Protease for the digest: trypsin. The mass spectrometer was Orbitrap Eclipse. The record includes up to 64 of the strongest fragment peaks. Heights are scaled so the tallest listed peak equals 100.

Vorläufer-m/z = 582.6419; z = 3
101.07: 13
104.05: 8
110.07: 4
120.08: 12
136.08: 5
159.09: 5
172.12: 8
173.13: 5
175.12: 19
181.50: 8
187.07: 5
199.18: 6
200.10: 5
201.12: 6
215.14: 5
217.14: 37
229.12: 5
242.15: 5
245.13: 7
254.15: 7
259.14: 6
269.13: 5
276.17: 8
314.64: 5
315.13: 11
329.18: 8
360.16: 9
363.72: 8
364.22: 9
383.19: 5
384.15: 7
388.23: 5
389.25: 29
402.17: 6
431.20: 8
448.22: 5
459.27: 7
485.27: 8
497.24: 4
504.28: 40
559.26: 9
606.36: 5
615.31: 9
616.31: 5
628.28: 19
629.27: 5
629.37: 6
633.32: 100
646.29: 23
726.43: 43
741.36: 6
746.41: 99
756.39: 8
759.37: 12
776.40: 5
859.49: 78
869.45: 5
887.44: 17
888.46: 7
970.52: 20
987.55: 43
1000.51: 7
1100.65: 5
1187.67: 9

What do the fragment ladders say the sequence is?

Precursor record: m/z 582.6419 | charge 3+ | neutral mass 1744.904 Da.

For the y series, read from the C-terminus and start from water plus a proton (19.018):
y1 175.12: +156.10 = R
y2 276.17: +101.05 = T
y3 389.25: +113.08 = L/I
y4 504.28: +115.03 = D
y5 633.32: +129.04 = E
y6 746.41: +113.09 = L/I
y7 859.49: +113.08 = L/I
y8 987.55: +128.06 = Q
y10 1187.67: +200.12 = perhaps L/I + S, or T + V (order unknown)
Delta (MH+ - last y): 558.24 = an unread stretch

b series (read from the N-terminus; start 1.007, a proton):
b2 245.13: +244.12 = perhaps F + P, or L/I + M (order unknown)
b3 360.16: +115.03 = D
b4 431.20: +71.04 = A
b5 559.26: +128.06 = Q
b6 646.29: +87.03 = S
b7 759.37: +113.08 = L/I
b8 887.44: +128.07 = Q
b9 1000.51: +113.07 = L/I

Sequence with mass gaps: <244.12>DAQSLQLLEDLTR. Leu and Ile weigh the same, so both are written L.

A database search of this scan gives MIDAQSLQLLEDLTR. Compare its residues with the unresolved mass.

MI accounts for the 244.12 gap (calc. 244.125).
Total: 1744.903 Da calculated, 1744.904 Da from the precursor.

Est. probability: 99%
Peaks accounted for:
ion	m/z
imm Q	101.07
imm M	104.05
internal SL-28	173.13
y1	175.12
internal DA	187.07
internal AQ	200.10
internal SL	201.12
internal LT	215.14
a2	217.14
internal ID	229.12
internal LQ	242.15
b2	245.13
y2-17	259.14
y2	276.17
internal DAQ	315.13
internal QSL	329.18
b3	360.16
y3	389.25
b4	431.20
y8-18^2	485.27
y4	504.28
b5	559.26
y5-18	615.31
b6-18	628.28
b6-17	629.27
y5	633.32
b6	646.29
b7-18	741.36
y6	746.41
b7	759.37
y7	859.49
b8	887.44
y8-17	970.52
y8	987.55
b9	1000.51
y10	1187.67
Likely co-fragmented peptide: QSALSFLGTLPGIAGVGR, charge 3, m/z 582.00; its peaks: y4 388.23, y5 459.27, y7 629.37, y8 726.43